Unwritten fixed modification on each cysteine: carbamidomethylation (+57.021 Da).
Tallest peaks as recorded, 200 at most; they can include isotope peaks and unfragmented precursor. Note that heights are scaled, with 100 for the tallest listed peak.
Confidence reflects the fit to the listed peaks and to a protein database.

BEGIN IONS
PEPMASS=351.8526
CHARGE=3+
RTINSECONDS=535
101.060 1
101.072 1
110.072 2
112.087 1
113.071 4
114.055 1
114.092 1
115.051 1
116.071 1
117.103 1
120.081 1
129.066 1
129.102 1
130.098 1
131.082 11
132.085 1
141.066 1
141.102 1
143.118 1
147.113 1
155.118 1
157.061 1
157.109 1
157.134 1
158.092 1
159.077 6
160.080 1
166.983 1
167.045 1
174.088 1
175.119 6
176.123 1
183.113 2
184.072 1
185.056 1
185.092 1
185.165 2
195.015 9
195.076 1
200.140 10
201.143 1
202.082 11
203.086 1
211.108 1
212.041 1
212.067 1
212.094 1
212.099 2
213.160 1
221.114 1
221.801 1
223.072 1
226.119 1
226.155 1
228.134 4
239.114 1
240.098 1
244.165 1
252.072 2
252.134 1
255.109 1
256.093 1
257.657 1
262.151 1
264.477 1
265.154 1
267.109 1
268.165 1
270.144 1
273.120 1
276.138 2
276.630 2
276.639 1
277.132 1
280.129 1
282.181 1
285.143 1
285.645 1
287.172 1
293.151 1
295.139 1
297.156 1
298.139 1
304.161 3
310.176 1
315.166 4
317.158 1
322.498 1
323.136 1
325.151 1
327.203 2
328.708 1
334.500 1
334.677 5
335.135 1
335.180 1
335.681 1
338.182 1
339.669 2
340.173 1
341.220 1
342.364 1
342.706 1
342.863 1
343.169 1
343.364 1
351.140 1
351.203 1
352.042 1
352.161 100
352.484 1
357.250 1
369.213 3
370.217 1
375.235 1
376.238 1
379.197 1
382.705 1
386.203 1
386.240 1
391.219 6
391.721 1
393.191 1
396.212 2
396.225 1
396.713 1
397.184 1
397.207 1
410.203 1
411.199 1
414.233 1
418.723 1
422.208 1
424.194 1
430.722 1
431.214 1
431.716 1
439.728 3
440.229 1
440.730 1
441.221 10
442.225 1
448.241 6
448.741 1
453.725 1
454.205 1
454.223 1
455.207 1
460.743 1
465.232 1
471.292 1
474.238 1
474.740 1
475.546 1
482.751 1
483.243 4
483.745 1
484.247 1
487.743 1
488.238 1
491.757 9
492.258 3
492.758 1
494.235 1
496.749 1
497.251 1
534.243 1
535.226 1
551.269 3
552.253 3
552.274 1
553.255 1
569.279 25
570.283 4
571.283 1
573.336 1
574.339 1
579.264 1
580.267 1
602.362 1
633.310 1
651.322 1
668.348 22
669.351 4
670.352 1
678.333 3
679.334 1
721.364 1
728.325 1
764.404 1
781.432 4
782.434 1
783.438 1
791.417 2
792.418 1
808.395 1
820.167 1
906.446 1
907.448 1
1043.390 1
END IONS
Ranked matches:
  ASNLVQHER - 99%
Modified residues: none
Formula: C43H72N16O15
Monoisotopic mass: 1052.5363 Da
From protein: Zinc finger protein 573 (ZNF573, Q86YE8)
Location: 622-630
Taxon: Homo sapiens
Residues whose order the peaks leave open: none
Fragment matches:
mz,ion
101.072,imm(Q)
110.072,imm(H)
112.087,imm(R-NH3)
131.082,a2
132.085,a2 isotope
141.066,b2-H2O
157.109,y1-H2O
158.092,y1-NH3
159.077,b2
160.080,b2 isotope
174.088,int. SN-CO
175.119,y1
176.123,y1 isotope
184.072,int. SN-H2O
185.165,int. LV-CO
200.140,int. NL-CO
201.143,int. NL-CO isotope
202.082,int. SN
203.086,int. SN isotope
213.160,int. LV
221.114,y3^2+
228.134,int. NL
239.114,int. HE-CO
255.109,b3-H2O
256.093,b3-NH3
267.109,int. HE
273.120,b3
276.138,y4-H2O^2+
276.630,y4-NH3^2+
276.639,y4-H2O^2+ isotope
277.132,y4-NH3^2+ isotope
285.143,y4^2+
285.645,y4^2+ isotope
297.156,int. SNL-H2O
304.161,y2
315.166,int. SNL
327.203,int. NLV
334.677,y5^2+
335.180,y5^2+ isotope
335.681,y5^2+ 2nd isotope
341.220,int. LVQ
382.705,y6-NH3^2+
386.203,b4
391.219,y6^2+
391.721,y6^2+ isotope
414.233,int. SNLV
424.194,y3-NH3
431.214,b8-H2O^2+
431.716,b8-H2O^2+ isotope
439.728,y7-NH3^2+
440.229,y7-NH3^2+ isotope
440.730,y7-NH3^2+ 2nd isotope
441.221,y3
442.225,y3 isotope
448.241,y7^2+
448.741,y7^2+ isotope
482.751,y8-H2O^2+
483.243,y8-NH3^2+
483.745,y8-NH3^2+ isotope
484.247,y8-NH3^2+ 2nd isotope
491.757,y8^2+
492.258,y8^2+ isotope
492.758,y8^2+ 2nd isotope
494.235,int. VQHE
551.269,y4-H2O
552.253,y4-NH3
552.274,y4-H2O isotope
553.255,y4-NH3 isotope
569.279,y4
570.283,y4 isotope
571.283,y4 2nd isotope
651.322,y5-NH3
668.348,y5
669.351,y5 isotope
670.352,y5 2nd isotope
764.404,y6-NH3
781.432,y6
782.434,y6 isotope
783.438,y6 2nd isotope

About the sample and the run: Origin (species): Homo sapiens. The digesting enzyme was trypsin. Precursors were fragmented using HCD.